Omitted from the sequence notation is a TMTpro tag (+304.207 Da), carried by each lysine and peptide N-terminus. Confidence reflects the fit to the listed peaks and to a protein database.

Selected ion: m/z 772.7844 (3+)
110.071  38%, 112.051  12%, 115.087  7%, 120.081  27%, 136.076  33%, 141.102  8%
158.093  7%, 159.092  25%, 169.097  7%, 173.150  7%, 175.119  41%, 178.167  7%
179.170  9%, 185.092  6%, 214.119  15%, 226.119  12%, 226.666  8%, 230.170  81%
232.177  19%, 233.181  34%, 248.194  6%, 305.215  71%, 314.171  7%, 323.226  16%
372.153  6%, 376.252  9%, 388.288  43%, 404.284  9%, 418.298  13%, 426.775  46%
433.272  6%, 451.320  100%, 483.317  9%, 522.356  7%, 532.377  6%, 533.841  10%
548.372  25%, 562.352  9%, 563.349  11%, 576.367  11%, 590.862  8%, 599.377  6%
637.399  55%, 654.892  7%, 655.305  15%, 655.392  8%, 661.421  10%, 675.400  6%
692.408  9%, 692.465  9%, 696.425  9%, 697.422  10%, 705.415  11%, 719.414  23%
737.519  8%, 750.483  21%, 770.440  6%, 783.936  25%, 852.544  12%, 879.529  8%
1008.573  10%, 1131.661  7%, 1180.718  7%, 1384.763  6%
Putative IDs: {"KDITNQEELWK": 0.50, "KDITNQEEIWK": 0.50}
Observed mass: 2315.331 Da
Matched peaks for the leading candidate:
m/z 159.09: imm W
m/z 305.22: whole tag
m/z 372.15: internal-NQE
m/z 426.78: b2^2
m/z 451.32: y1
m/z 483.32: b3^2
m/z 533.84: b4^2
m/z 590.86: b5^2
m/z 637.40: y2
m/z 654.89: b6^2
m/z 655.39: b6^2+i
m/z 719.41: b7^2
m/z 737.52: b1
m/z 750.48: y3
m/z 783.94: b8^2
m/z 852.54: b2
m/z 879.53: y4
m/z 1008.57: y5
m/z 1180.72: b5

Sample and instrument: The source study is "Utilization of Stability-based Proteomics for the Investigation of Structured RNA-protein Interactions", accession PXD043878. The sample under study is from Homo sapiens. Sample conditions: strain: LNCaP; material: nuclear lysate. Proteins were digested with trypsin. Mass spectrometer: Orbitrap Exploris 480. Fragmentation method: HCD.